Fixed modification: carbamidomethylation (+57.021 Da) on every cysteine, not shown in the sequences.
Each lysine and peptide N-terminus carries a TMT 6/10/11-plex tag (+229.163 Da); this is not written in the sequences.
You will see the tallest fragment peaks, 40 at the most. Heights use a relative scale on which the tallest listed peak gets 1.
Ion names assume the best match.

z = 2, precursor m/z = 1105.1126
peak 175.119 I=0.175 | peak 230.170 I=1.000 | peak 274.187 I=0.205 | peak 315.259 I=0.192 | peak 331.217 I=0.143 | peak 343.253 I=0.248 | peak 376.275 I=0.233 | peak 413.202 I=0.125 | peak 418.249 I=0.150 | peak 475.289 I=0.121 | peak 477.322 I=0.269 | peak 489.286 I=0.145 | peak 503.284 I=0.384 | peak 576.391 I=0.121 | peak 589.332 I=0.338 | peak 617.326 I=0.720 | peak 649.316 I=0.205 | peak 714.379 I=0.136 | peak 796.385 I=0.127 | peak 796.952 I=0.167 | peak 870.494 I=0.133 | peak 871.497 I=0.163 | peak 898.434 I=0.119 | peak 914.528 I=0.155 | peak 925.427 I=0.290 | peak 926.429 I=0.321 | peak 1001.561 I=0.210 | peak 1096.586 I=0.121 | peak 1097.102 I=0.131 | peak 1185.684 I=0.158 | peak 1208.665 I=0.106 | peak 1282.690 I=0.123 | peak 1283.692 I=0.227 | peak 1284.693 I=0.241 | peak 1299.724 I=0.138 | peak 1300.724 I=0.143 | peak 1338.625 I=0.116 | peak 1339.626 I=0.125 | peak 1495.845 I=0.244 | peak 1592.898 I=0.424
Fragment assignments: 175.119: y1; 274.187: y2; 914.528: y8; 1001.561: y9; 1185.684: y11; 1299.724: y12; 1495.845: y14; 796.952: y15²⁺; 343.253: b1; 503.284: b2; 617.326: b3; 714.379: b4; 1208.665: b9; 1282.690: y12-NH3; 315.259: a1; 475.289: a2; 589.332: a3; 230.170: cleaved tag; 1300.724: y12 isotope
Candidate: LCNPPVNAISPTVITEVR
Reliability: firm
Modified residues: only the fixed ones
Elemental formula: C94[13C]4H166N25[15N]O29S
Error: -1.5 ppm
Species: Mus musculus
Observed mass: 2208.211 Da
Likely also present: TSACFEPSLDYMVTK [z=2] - 376.275: y1; 418.249: b2; 477.322: y2; 489.286: b3; 576.391: y3; 649.316: b4; 796.385: b5; 870.494: y5; 925.427: b6

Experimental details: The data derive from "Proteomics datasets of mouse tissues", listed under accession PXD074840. The analysed material came from Mus musculus. Sample details: strain: C57BL/6N; sex: male and female mixed in TMT set. Digest: trypsin. Peptides were fragmented with HCD and the spectra were recorded on Orbitrap Exploris 240.